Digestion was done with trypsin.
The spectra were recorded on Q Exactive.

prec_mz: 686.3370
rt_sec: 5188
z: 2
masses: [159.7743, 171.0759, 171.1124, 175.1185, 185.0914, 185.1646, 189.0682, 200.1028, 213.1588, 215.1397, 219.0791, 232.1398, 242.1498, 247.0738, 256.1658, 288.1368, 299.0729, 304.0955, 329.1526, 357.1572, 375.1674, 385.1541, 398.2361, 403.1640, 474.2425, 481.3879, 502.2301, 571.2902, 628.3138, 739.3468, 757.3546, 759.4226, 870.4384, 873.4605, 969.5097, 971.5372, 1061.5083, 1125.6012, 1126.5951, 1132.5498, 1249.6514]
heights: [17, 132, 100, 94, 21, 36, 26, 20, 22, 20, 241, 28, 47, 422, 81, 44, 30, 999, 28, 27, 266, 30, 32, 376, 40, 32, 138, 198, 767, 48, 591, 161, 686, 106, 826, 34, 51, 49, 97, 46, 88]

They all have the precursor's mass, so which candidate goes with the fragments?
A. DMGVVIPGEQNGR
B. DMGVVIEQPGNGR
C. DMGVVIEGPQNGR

C, that is, DMGVVIEGPQNGR.

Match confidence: 0.99
Peak labels: b3 at 304.0955; y9 at 969.5097; y6 at 628.3138; y8 at 870.4384; y7 at 757.3546; b2 at 247.0738; b4 at 403.1640; a4 at 375.1674; a2 at 219.0791; y5 at 571.2902; b5 at 502.2301; y1 at 175.1185; GVV internal at 256.1658; y11 at 1125.6012; y7-H2O at 739.3468; MGV internal at 288.1368; y4 at 474.2425; VI-CO internal at 185.1646; b4-H2O at 385.1541; y2 at 232.1398; y3-NH3 at 329.1526; MG internal at 189.0682; VI internal at 213.1588